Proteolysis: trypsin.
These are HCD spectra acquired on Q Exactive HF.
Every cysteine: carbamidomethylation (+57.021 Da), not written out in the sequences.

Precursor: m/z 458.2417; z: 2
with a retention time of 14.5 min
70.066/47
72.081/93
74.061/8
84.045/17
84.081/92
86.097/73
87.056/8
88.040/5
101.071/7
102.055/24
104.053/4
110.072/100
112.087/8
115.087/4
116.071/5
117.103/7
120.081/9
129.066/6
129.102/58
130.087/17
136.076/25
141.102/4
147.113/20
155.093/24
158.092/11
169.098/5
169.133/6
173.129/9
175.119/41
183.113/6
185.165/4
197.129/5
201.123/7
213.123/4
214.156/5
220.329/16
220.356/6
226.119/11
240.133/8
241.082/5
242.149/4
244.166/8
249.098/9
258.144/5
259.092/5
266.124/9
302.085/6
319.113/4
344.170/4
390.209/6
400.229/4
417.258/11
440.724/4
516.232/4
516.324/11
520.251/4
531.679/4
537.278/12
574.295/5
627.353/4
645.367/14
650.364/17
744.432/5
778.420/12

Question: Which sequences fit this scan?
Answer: HQIFGSAR (0.99)

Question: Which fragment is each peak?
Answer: 175.12: y1, 390.21: y4, 537.28: y5, 650.36: y6, 778.42: y7, 266.12: b2, 158.09: y1-NH3, 520.25: y5-NH3, 249.10: b2-NH3, 84.05: imm Q-NH3, 86.10: imm L/I, 101.07: imm Q, 110.07: imm H, 112.09: imm R-NH3, 120.08: imm F